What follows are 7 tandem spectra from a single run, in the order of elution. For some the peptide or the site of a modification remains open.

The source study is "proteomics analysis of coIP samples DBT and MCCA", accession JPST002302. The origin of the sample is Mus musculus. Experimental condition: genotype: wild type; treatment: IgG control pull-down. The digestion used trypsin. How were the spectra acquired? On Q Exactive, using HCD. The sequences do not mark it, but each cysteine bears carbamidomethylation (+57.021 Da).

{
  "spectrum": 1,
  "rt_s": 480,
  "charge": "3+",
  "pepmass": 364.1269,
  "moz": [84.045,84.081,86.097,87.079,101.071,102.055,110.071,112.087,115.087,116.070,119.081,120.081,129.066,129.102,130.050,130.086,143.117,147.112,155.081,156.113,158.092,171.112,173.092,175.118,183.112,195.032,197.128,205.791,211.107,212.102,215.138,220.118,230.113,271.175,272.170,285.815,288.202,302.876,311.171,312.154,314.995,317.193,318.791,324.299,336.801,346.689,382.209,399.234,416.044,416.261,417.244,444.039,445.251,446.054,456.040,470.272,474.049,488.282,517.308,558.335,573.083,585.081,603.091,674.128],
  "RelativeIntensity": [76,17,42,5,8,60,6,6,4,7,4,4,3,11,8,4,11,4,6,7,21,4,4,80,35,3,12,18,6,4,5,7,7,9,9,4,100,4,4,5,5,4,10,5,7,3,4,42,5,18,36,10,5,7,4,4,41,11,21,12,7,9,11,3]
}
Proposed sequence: M[+15.9949]SGEEAEIR with an iron(III) ion in place of three protons (+52.911 Da); the site is not settled 90%
Precursor neutral mass: 1089.359 Da
Ion assignments: 288.20 is y2; 175.12 is y1; 84.05 is immonium E-H2O; 102.06 is immonium E; 399.23 is y3-H2O; 86.10 is immonium L/I; 474.05 is b4; 417.24 is y3; 158.09 is y1-NH3; 488.28 is y4; 603.09 is b5; 585.08 is b5-H2O; 271.18 is y2-NH3; 446.05 is a4; 112.09 is immonium R-NH3; 470.27 is y4-H2O; 456.04 is b4-H2O; 674.13 is b6

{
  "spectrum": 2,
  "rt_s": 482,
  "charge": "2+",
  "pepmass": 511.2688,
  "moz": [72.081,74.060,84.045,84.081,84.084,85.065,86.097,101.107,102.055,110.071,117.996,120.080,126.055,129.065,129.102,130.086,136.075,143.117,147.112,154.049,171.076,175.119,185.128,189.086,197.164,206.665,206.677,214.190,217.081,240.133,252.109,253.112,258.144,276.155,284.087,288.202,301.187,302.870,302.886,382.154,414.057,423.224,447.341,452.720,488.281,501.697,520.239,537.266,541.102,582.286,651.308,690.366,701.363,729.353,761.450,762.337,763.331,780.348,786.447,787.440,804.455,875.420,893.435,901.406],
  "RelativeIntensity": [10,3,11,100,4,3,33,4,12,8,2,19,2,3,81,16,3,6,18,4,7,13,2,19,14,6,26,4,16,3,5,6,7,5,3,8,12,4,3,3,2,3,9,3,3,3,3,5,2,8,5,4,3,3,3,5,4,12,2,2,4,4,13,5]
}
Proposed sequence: KIQ[+0.9840]NNFEK 95%
Precursor neutral mass: 1020.523 Da
Ion assignments: 84.08 is immonium K-NH3; 129.10 is y1-H2O; 86.10 is immonium L/I; 120.08 is immonium F; 147.11 is y1; 130.09 is y1-NH3; 893.44 is y7; 102.06 is immonium E; 780.35 is y6; 84.05 is immonium E-H2O; 582.29 is b5-NH3; 258.14 is y2-H2O; 651.31 is y5; 537.27 is y4; 276.16 is y2; 762.34 is y6-H2O; 763.33 is y6-NH3; 875.42 is b7; 101.11 is a1; 214.19 is a2; 520.24 is y4-NH3; 729.35 is b6-NH3; 423.22 is y3

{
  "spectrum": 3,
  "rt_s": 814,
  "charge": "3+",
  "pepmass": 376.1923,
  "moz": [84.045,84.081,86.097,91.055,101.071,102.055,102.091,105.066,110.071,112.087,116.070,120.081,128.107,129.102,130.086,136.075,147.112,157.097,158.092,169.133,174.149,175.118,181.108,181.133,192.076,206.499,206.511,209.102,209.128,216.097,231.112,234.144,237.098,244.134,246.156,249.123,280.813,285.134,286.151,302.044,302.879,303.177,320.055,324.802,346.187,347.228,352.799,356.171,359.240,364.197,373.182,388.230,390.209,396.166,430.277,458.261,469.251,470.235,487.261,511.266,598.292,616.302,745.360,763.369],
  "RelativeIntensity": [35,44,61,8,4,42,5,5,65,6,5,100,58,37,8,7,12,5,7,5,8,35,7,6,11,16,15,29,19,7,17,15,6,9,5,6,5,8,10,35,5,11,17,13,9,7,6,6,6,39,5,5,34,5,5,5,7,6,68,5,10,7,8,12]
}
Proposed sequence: [+42.0106]-LAHFEPSQR 80%; or anything else 20%
Precursor neutral mass: 1125.555 Da
Ion assignments: 120.08 is immonium F; 487.26 is y4; 110.07 is immonium H; 86.10 is immonium L/I; 128.11 is a1; 102.06 is immonium E; 364.20 is b3; 175.12 is y1; 84.05 is immonium E-H2O; 390.21 is y3; 209.10 is int(AH); 209.13 is b2-H2O; 763.37 is y6; 303.18 is y2; 286.15 is y2-NH3; 598.29 is y5-H2O; 244.13 is y4²⁺; 346.19 is b3-H2O; 745.36 is y6-H2O; 285.13 is int(HF); 616.30 is y5; 216.10 is int(SQ); 181.11 is int(AH-CO); 469.25 is y4-H2O; 158.09 is y1-NH3; 356.17 is int(AHF); 470.24 is y4-NH3; 112.09 is immonium R-NH3; 373.18 is y3-NH3; 511.27 is b4; 101.07 is immonium Q

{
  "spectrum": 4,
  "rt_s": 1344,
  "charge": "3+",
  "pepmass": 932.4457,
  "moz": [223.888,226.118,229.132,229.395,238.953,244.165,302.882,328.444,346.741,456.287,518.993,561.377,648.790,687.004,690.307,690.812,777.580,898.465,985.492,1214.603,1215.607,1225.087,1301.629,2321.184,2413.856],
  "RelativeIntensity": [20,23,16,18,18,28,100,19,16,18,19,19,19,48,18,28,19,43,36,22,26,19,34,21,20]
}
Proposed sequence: LPQWTHPNSM[+15.9949]GNLSSAASPLDQNPSK as its M+2 isotope 45%; or LPQW[+15.9949]THPNSMGNLSSAASPLDQNPSK as its M+2 isotope 5%; or anything else 50%
Precursor neutral mass: 2794.315 Da (M+2 peak)
Ion assignments (best match): 898.47 is y8; 985.49 is y9; 1301.63 is y13; 690.81 is b12²⁺ 13C; 1215.61 is y12 13C; 1214.60 is y12; 690.31 is b12²⁺

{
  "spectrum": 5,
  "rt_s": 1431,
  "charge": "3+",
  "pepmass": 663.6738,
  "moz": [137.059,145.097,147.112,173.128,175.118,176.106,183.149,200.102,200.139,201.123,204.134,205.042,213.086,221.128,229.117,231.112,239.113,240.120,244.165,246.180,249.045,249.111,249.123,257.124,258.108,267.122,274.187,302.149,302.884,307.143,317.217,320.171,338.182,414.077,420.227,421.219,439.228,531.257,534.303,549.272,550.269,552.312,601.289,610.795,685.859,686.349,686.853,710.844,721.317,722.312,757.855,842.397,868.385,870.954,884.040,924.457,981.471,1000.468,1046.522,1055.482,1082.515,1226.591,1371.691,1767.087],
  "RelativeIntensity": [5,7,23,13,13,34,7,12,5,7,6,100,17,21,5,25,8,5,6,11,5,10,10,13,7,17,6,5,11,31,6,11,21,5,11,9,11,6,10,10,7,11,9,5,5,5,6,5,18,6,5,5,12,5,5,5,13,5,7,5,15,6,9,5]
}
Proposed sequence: FTAQGLPDLN[+0.9840]HSQVYAVK 50%; or FTAQGLPDLNHSQ[+0.9840]VYAVK 35%; or anything else 15%
Precursor neutral mass: 1988.000 Da
Ion assignments (best match): 231.11 is b2-H2O; 147.11 is y1; 221.13 is a2; 246.18 is y2; 249.12 is b2; 601.29 is b6-NH3; 1371.69 is y12; 1046.52 is y9; 686.85 is y12²⁺ 13C; 317.22 is y3; 686.35 is y12²⁺; 302.15 is b3-H2O; 870.95 is y16²⁺

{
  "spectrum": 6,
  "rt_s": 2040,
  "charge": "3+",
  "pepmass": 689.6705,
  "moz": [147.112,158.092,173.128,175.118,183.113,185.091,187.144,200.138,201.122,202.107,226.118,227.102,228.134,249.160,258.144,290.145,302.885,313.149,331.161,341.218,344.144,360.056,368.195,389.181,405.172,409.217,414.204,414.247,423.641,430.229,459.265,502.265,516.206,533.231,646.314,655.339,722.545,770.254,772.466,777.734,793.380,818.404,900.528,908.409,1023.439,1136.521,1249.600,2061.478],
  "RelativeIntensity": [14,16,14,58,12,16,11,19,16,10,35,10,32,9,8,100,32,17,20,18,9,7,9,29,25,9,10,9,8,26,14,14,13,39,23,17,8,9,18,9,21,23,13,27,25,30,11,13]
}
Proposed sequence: TTQVPQYILDDFIQN[+0.9840]DR 99%
Precursor neutral mass: 2065.990 Da
Ion assignments: 290.15 is y2; 175.12 is y1; 533.23 is y4; 226.12 is int(PQ); 228.13 is int(QV); 1136.52 is y9; 389.18 is int(PQY); 908.41 is y7; 430.23 is b4; 405.17 is y3; 1023.44 is y8; 818.40 is b7; 646.31 is y5; 793.38 is y6; 331.16 is b3; 200.14 is int(QV-CO); 313.15 is b3-H2O; 655.34 is b6; 185.09 is b2-H2O; 158.09 is y1-NH3; 502.27 is int(PQYI); 516.21 is y4-NH3; 1249.60 is y10; 344.14 is int(LDD)

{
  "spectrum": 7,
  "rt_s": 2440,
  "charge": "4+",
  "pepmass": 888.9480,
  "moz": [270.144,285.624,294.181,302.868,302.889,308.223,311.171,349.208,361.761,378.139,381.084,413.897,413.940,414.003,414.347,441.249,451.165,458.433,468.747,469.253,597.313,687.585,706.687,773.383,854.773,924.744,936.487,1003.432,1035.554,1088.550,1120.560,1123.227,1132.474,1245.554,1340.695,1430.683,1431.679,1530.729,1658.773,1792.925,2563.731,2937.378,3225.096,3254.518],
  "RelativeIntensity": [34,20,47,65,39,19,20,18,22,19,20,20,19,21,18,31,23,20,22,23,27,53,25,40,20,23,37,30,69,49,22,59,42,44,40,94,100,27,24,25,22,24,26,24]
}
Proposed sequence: SPPGSARPQELVGTFIQQEVGKLEDDTSGSFFK as its M+1 isotope 90%
Precursor neutral mass: 3551.763 Da (M+1 peak)
Ion assignments: 1431.68 is y13 13C; 1430.68 is y13; 1123.23 is y31³⁺; 294.18 is y2; 1245.55 is y11; 1132.47 is y10; 773.38 is y7; 441.25 is y3; 1003.43 is y9; 1658.77 is y15; 469.25 is int(PGSAR); 1120.56 is b11